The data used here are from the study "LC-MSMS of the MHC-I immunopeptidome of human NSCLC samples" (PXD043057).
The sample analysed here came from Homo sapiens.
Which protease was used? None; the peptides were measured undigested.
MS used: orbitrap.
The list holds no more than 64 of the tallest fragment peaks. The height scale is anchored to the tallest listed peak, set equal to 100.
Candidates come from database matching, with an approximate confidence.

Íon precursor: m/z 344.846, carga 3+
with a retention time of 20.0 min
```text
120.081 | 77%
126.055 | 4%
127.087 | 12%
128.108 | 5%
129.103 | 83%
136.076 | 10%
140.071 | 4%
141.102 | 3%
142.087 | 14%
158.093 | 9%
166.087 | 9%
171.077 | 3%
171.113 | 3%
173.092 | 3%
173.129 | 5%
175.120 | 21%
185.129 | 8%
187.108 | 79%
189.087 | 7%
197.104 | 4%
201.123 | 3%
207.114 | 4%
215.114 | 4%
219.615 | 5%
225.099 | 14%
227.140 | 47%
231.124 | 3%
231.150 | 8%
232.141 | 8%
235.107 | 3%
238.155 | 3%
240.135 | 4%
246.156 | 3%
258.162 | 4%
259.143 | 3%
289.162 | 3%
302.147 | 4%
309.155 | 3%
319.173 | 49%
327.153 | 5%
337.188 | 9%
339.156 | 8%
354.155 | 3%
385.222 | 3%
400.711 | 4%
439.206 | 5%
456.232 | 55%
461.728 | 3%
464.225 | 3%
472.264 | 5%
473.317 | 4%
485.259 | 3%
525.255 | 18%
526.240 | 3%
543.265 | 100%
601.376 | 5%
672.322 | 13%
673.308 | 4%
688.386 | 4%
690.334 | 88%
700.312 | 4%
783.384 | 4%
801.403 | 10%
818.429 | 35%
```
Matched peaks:
175.120 y1
232.141 y2
319.173 y3
456.232 y4
543.265 y5
690.334 y6
818.429 y7
158.093 y1-NH3
215.114 y2-NH3
302.147 y3-NH3
439.206 y4-NH3
219.615 y4-H2O²⁺
525.255 y5-H2O
526.240 y5-NH3
672.322 y6-H2O
673.308 y6-NH3
400.711 y7-H2O²⁺
783.384 b7-H2O
187.108 a2
197.104 int(SH-CO)
207.114 int(FS-CO)
225.099 int(SH)
235.107 int(FS)
120.081 immonium F
Putative peptide: DVKFSHSGR
P(correct): 99%
Modifications: none
Elemental formula: C44H69N15O14
Bond coverage: 7 of 8
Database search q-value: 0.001
Precursor neutral mass: 1031.516 Da